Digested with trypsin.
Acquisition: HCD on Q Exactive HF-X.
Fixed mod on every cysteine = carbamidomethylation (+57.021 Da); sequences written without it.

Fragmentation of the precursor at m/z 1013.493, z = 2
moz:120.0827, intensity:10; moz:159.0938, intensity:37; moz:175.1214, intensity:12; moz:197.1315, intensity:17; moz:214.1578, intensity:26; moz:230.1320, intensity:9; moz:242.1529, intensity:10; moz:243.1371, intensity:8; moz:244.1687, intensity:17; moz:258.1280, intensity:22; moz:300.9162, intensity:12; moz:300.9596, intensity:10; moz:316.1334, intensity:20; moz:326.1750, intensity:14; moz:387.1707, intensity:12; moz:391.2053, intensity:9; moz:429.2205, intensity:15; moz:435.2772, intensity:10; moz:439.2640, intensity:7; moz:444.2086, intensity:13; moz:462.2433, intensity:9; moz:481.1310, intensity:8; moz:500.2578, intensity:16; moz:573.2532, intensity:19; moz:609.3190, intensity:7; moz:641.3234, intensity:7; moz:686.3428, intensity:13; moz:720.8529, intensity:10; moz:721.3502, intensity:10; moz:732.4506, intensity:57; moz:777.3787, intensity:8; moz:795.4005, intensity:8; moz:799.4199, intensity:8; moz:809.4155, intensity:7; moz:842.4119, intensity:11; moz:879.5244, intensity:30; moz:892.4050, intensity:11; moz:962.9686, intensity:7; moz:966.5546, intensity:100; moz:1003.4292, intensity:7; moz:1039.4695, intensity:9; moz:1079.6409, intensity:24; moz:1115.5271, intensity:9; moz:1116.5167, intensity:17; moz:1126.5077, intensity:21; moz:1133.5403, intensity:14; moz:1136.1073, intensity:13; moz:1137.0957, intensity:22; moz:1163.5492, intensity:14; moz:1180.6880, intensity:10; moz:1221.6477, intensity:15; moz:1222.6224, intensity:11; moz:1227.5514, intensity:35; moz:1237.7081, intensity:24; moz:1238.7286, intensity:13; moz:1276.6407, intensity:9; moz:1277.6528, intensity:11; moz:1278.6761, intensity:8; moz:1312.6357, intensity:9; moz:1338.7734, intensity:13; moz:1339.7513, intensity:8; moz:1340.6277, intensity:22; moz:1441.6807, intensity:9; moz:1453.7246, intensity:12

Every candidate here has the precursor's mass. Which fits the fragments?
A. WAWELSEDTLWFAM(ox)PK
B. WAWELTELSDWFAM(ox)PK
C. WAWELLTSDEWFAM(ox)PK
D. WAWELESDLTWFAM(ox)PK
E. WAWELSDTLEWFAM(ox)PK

C, namely WAWELLTSDEWFAM(ox)PK. Matches among the b and y ions: 10 for A, 11 for B, 14 for C, 10 for D and 10 for E.

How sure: 0.99
Assignments: 244.1687 y2; 391.2053 y3; 462.2433 y4; 609.3190 y5; 795.4005 y6; 1039.4695 y8; 1126.5077 y9; 1227.5514 y10; 1340.6277 y11; 1453.7246 y12; 258.1280 b2; 444.2086 b3; 573.2532 b4; 686.3428 b5; 799.4199 b6; 1163.5492 y10-CH4SO; 1276.6407 y11-CH4SO; 230.1320 a2; 387.1707 int. AWE; 429.2205 int. WEL; 500.2578 int. AWEL; 120.0827 Imm-F; 159.0938 Imm-W; 1277.6528 y11-CH4SO iso1